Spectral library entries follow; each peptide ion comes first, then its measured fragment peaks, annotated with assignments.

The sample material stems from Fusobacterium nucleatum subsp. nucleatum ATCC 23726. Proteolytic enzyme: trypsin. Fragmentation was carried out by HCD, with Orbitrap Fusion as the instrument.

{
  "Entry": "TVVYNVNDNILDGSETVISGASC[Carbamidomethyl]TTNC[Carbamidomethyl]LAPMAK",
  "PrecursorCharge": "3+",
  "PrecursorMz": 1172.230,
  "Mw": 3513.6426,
  "mz": [173.128,173.456,175.119,201.123,215.139,216.098,218.150,228.134,229.101,234.145,243.134,244.093,260.197,297.156,300.138,300.192,315.167,349.191,372.177,377.183,446.244,472.169,485.262,517.282,554.283,559.289,560.274,574.358,598.347,599.376,630.367,667.368,676.368,687.442,688.353,702.336,781.412,782.403,790.400,799.423,800.436,904.447,905.439,917.477,1005.490,1043.520,1106.542,1115.541,1118.617,1132.568,1154.688,1163.630,1181.635,1246.658,1281.795,1353.612,1371.692,1398.690,1414.690,1426.780,1456.677,1481.659,1492.830,1568.693],
  "RelativeIntensity": [129,128,54,244,66,61,218,55,69,54,90,64,89,62,102,123,54,99,171,58,999,73,150,201,50,50,49,84,89,50,57,65,83,60,122,48,88,55,84,111,83,62,71,120,63,167,58,58,54,123,100,49,57,51,128,78,56,59,59,728,50,68,61,75],
  "ion": ["a2","","","b2","","internal TN","y2","internal NI","internal PM","","","","","","internal APM","b3","","y3","","internal VYN","y4","","","y5","","b5-H2O","b5-NH3","","","","y6","","b6","","","","","","","","","y8","b8","","y9","","y10","b10-NH3","","b10","","","","","","y12","","","","","","y14","","y15"]
}
Confidence: fairly confident
Also possible: TVVYNVNDNVLDGTETVISGASC[Carbamidomethyl]TTNC[Carbamidomethyl]LAPMAK [doubtful]

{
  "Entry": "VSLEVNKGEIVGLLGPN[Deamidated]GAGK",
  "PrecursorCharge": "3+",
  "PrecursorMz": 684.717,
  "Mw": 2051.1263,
  "mz": [159.113,173.450,175.119,183.113,187.108,197.129,200.140,201.124,204.135,215.139,225.124,226.119,228.135,229.119,231.098,243.134,251.103,259.093,260.197,267.150,270.109,275.172,279.098,282.182,292.130,330.166,332.193,350.136,429.235,447.221,526.263,544.274,582.272,601.296,641.364,692.848,698.385,711.315,714.380,743.357,757.448,814.387,824.399,827.464,829.479,830.465,870.532,879.458,884.486,895.436,923.521,927.476,934.426,956.507,977.534,983.554,994.486,1041.515,1060.576,1069.591,1093.553,1120.548,1126.613,1225.681],
  "RelativeIntensity": [94,163,139,91,128,127,106,187,125,205,84,167,331,143,97,163,83,126,101,88,84,82,97,128,128,88,449,118,120,309,108,589,143,999,87,89,119,182,440,107,97,210,157,121,184,126,91,85,376,257,109,82,130,449,92,110,170,108,118,210,128,203,104,145],
  "ion": ["a2","","","internal SL-H2O","b2","","","internal SL","y2","internal LE-CO","internal LE-H2O","","","internal EV","","internal LE","","","","","internal GPN[Deamidated]","y3","","b3-H2O","","internal SLE","y4","","b4","y5","","y6","","y7","","","","","y8","","","","","b8","","","","","y10","","","","","b9","","y11","","","","b10","","","","b12"]
}
Confidence: confident